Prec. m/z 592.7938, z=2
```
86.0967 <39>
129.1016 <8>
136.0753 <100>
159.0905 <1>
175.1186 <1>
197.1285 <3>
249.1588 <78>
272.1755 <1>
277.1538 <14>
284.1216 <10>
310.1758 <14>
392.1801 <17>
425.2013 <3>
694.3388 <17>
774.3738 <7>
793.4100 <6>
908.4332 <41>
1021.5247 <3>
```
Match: YLDVTPADYK (99%)
Elemental formula: C55H81N11O18 | Precursor error: -2.6 ppm | Matched intensity: 96% | Cleavages seen: 6 of 9 | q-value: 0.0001 | Organism: Pseudomonas putida | Observed mass: 1183.573 Da | Order not fixed by the main ion series: T5-A7, Y9-K10
Annotation: imm(L/I) (86.0967) | y1-H2O (129.1016) | imm(Y) (136.0753) | a2 (249.1588) | b2 (277.1538) | internal PAD (284.1216) | y2 (310.1758) | b3 (392.1801) | y3 (425.2013) | y6 (694.3388) | y7 (793.4100) | y8 (908.4332) | y9 (1021.5247)

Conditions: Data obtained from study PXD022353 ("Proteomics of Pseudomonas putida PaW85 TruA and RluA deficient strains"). Source organism: Pseudomonas putida KT2440. The sample: strain: PaW85 (KT2440 isogenic); material: whole cells; genotype: rluA deletion; medium: M9 glucose + casamino acids; time: mid-log phase. The digestion used trypsin. Instrument for these spectra: LTQ Orbitrap XL.